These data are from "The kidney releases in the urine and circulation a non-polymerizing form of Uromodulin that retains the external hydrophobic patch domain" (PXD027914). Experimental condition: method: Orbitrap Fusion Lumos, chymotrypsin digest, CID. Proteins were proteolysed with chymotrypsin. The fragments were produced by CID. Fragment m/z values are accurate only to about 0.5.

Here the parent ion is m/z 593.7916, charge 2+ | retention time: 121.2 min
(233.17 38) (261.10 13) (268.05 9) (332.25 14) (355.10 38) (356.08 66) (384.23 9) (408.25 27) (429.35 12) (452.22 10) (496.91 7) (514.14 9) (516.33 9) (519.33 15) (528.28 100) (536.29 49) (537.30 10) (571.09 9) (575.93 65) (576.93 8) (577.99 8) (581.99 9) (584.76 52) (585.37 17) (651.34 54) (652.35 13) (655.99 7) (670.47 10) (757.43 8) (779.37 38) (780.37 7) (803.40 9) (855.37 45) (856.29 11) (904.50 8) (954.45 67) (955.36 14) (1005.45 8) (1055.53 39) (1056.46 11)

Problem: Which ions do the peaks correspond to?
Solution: [(233.17, "y2 or a2"), (261.10, "b2"), (332.25, "y3"), (408.25, "b3"), (519.33, "b4-NH3"), (536.29, "y5 or b4"), (584.76, "parent-H2O(2+)"), (651.34, "y6"), (652.35, "y6 isotope"), (779.37, "y7"), (780.37, "y7 isotope"), (855.37, "b7"), (856.29, "b7 isotope"), (954.45, "b8"), (955.36, "b8 isotope"), (1055.53, "b9")]

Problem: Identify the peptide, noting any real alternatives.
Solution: IFFQDGM[+15.9949]VTL (probable)